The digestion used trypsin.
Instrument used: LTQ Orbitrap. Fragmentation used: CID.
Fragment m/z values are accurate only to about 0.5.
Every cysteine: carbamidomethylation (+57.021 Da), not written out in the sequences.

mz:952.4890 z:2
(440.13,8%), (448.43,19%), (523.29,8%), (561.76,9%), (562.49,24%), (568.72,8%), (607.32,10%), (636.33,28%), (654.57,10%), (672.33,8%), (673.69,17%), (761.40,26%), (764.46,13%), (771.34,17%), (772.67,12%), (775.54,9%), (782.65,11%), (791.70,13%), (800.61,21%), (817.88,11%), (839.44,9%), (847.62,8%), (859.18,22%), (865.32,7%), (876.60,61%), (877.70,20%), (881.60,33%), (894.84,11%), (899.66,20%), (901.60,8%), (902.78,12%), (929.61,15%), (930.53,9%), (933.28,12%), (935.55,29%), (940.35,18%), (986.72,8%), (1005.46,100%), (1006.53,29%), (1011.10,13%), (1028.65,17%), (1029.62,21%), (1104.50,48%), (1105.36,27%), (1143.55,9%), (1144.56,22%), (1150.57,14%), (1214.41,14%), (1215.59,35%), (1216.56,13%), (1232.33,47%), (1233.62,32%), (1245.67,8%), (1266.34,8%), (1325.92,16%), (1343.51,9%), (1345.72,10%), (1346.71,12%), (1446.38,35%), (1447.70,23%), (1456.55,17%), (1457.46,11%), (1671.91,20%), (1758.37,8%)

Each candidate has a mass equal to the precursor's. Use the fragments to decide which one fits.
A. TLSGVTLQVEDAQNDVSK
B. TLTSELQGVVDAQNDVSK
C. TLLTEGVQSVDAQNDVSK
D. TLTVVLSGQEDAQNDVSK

The answer is TLSGVTLQVEDAQNDVSK, option A.

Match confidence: 0.99
Matched peaks: 448.43: y4, 562.49: y5, 761.40: y7, 876.60: y8, 1005.46: y9, 1104.50: y10, 1232.33: y11, 1345.72: y12, 673.69: y12(2+), 800.61: b8, 899.66: b9, 1028.65: b10, 1143.55: b11, 1215.59: y11-NH3, 1671.91: y16-H2O, 440.13: b5-H2O, 654.57: b7-H2O, 782.65: b8-H2O, 881.60: b9-H2O, 772.67: a8, 672.33: b7 or y6-H2O, 877.70: y8 13C, 1006.53: y9 13C, 1105.36: y10 13C, 1216.56: y11-NH3 13C